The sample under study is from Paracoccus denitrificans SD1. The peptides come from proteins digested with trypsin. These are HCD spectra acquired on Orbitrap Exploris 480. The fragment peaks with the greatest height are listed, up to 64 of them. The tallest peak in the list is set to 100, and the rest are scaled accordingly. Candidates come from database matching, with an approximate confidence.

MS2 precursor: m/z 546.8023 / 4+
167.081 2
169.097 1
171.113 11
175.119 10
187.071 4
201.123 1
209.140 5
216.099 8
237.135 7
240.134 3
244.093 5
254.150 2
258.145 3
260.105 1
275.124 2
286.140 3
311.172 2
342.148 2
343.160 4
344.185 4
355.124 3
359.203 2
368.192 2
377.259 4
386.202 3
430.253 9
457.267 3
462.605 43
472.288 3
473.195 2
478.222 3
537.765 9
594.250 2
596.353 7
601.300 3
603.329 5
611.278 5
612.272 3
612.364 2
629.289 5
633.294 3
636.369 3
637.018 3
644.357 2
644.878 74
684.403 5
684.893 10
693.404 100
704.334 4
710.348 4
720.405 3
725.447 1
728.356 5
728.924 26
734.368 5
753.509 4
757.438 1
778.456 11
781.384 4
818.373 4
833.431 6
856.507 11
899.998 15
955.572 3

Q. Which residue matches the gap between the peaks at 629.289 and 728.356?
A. The gap amounts to 99.067; the matching residue is valine (V) at residue mass 99.068.

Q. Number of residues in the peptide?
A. Residues: 21.

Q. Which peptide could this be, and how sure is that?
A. GLSQGGEVAPPSVHDRVPILR
Match confidence: 99%
Also possible: none found

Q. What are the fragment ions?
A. 169.097 AP internal | 171.113 b2 | 175.119 y1 | 187.071 GE internal | 201.123 LS internal | 209.140 VH-CO internal | 216.099 SQ internal | 237.135 VH internal | 240.134 b3-H2O | 244.093 GGE internal | 258.145 b3 | 286.140 GEV internal | 343.160 GGEV internal | 368.192 b4-H2O | 377.259 y6++ | 386.202 b4 | 430.253 y11+++ | 462.605 y12+++ | 596.353 y10++ | 611.278 b7-H2O | 629.289 b7 | 636.369 y11-NH3++ | 644.878 y11++ | 684.403 y12-H2O++ | 684.893 y12-NH3++ | 693.404 y12++ | 710.348 b8-H2O | 720.405 y13-NH3++ | 728.356 b8 | 728.924 y13++ | 753.509 y6 | 778.456 y14++ | 781.384 b9-H2O | 899.998 y17++

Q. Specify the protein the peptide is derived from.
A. DUF3035 domain-containing protein (Pden_2716, A1B5K6), residues 168 to 188.

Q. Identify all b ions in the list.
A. b2, b3, b4, b7 and b8.